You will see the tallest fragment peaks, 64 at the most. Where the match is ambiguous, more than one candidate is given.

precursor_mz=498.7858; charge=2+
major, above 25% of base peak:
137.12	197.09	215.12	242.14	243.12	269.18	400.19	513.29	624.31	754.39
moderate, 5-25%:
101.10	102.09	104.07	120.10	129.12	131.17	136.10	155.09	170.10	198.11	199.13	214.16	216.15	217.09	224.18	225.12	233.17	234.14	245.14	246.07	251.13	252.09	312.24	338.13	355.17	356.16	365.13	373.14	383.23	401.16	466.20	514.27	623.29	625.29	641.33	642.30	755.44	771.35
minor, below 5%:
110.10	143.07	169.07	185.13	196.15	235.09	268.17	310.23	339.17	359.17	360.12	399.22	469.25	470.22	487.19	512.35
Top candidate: EILQIMNK[+8.0142]
How sure: very strong
Modifications: a heavy SILAC label on K8; Formula: C37[13C]6H77N9[15N]2O13S; Calculated monoisotopic mass: 995.5565 Da; Mass error: +0.5 ppm; Explained intensity: 57%; Backbone bonds with an ion: 6 of 7; Organism: Homo sapiens
Fragment ions:
- 104.07: immonium M
- 137.12: y1-H2O
- 155.09: y1
- 215.12: a2
- 225.12: b2-H2O
- 243.12: b2
- 251.13: y2-H2O
- 252.09: y2-NH3
- 269.18: y2
- 338.13: b3-H2O
- 356.16: b3
- 383.23: y3-NH3
- 400.19: y3
- 401.16: y3 iso1
- 466.20: b4-H2O
- 513.29: y4
- 514.27: y4 iso1
- 623.29: y5-H2O
- 624.31: y5-NH3
- 625.29: y5-NH3 iso1
- 641.33: y5
- 642.30: y5 iso1
- 754.39: y6
- 755.44: y6 iso1

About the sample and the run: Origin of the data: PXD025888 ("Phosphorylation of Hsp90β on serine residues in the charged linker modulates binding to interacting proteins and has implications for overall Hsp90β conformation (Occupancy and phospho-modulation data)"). This one is from Homo sapiens. Measurements were performed with Orbitrap Fusion as the instrument. Low-resolution MS/MS; allow 0.5 m/z on fragment masses.